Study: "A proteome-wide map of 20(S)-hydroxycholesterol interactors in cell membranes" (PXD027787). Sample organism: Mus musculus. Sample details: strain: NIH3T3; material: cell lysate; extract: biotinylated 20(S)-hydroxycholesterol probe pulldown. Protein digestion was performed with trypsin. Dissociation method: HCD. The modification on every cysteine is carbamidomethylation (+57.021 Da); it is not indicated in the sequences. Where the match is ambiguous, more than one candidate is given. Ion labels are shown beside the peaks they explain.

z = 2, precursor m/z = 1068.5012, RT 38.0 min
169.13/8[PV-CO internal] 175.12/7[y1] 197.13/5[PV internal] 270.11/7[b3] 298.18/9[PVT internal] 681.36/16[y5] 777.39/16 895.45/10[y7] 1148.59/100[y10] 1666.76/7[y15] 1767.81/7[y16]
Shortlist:
* GDPVTSNMADPGVVDTELYR - 90%
Modified residues: none | Share of listed intensity explained: 92% | Backbone bonds with an ion: 7 of 19 | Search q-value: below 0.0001 | From protein: Polyprenol dehydrogenase (Dhrsx, Q8VBZ0) | Precursor neutral mass: 2134.988 Da | Order not fixed by the main ion series: G1-P3, S6-D10, P11-V13, V14-D15, T16-Y19